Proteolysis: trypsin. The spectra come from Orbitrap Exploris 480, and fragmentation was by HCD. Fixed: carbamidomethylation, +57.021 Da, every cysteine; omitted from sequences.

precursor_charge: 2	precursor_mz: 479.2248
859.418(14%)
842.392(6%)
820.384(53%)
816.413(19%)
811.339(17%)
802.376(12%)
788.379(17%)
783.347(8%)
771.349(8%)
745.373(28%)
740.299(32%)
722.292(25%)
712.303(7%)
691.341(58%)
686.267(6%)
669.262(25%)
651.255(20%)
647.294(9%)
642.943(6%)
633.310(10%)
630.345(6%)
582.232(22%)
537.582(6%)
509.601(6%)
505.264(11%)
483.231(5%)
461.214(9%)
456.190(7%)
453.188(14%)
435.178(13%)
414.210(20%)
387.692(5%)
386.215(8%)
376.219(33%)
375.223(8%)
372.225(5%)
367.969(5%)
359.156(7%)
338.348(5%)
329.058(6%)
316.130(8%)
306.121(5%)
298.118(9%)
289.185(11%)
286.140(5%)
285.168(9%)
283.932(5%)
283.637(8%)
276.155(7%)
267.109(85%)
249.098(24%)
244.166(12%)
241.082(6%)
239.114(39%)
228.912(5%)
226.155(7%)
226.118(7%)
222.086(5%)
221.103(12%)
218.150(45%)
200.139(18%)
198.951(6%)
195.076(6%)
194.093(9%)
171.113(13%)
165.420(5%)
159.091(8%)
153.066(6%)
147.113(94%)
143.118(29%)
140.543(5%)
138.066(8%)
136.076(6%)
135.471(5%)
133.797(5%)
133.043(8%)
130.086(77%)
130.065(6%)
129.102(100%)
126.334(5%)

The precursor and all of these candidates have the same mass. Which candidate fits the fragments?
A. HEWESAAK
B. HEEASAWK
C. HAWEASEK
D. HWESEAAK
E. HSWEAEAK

A - HEWESAAK.

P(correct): 0.99
Assignments: 129.10 -> y1-H2O, 130.09 -> y1-NH3, 147.11 -> y1, 159.09 -> immonium W, 200.14 -> y2-H2O, 218.15 -> y2, 239.11 -> a2, 249.10 -> b2-H2O, 267.11 -> b2, 289.19 -> y3, 298.12 -> internal EW-H2O, 316.13 -> internal EW, 359.16 -> internal ESAA, 376.22 -> y4, 435.18 -> b3-H2O, 453.19 -> b3, 505.26 -> y5, 582.23 -> b4, 651.26 -> b5-H2O, 669.26 -> b5, 691.34 -> y6, 712.30 -> a6, 722.29 -> b6-H2O, 740.30 -> b6, 783.35 -> a7, 802.38 -> y7-H2O, 811.34 -> b7, 820.38 -> y7